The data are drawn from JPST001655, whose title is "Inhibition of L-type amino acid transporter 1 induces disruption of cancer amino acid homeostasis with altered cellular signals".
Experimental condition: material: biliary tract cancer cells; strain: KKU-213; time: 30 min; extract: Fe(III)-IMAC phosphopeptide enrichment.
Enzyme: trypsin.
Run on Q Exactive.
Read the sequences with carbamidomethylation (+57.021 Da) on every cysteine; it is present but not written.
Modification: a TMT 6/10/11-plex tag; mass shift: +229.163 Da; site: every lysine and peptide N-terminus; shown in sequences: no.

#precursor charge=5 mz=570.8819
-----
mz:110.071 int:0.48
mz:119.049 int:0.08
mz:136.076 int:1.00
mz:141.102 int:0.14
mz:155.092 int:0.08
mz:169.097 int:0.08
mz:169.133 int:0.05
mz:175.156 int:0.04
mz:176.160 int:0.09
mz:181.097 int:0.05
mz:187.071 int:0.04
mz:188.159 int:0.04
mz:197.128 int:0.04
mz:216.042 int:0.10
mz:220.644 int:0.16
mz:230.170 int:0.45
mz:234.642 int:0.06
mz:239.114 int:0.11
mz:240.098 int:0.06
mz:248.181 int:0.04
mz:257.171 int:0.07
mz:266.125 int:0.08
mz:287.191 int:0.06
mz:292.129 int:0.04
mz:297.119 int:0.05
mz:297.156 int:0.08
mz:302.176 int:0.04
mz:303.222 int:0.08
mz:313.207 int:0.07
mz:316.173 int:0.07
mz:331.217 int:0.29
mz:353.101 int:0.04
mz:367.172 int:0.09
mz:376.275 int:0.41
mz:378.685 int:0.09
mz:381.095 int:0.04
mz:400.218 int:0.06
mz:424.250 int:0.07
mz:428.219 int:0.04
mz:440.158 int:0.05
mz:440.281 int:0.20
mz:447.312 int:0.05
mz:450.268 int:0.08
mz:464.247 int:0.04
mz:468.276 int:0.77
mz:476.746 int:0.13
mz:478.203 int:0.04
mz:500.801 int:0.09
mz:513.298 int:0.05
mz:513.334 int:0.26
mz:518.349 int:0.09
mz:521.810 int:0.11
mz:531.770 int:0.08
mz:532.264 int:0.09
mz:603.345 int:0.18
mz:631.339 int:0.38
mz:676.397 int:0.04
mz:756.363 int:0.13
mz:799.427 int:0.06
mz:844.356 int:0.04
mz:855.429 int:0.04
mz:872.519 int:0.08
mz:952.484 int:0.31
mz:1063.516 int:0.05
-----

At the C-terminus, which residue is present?
Lysine [K].

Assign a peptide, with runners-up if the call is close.
THYPAQQGEYQTHQPVY(+79.97)HK (99%)

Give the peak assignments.
136.076: immonium Y, 468.276: b(2), 110.071: immonium H, 230.170: tag ion, 376.275: y(1), 631.339: b(3), 952.484: y(5), 331.217: b(1), 513.334: y(2), 440.281: a(2), 603.345: a(3), 141.102: internal-PA-CO, 476.746: y(5) 2+, 756.363: y(3), 239.114: internal-TH, 216.042: immonium Y(ph), 532.264: y(6)-NH3 2+, 367.172: internal-QTH, 378.685: y(3) 2+, 266.125: internal-HQ, 303.222: a(1), 450.268: b(2)-H2O, 169.097: internal-PA, 297.156: internal-PAQ, 316.173: b(3) 2+, 257.171: y(2) 2+, 234.642: b(2) 2+, 400.218: b(5) 2+, 799.427: b(5), 440.158: internal-PVY(+79.97), 169.133: internal-PV-CO, 1063.516: y(6)-NH3, 855.429: y(4), 464.247: b(6) 2+, 428.219: y(4) 2+, 381.095: internal-Y(+79.97)H, 197.128: internal-PV, 353.101: internal-Y(+79.97)H-CO, 292.129: internal-YQ, 187.071: internal-GE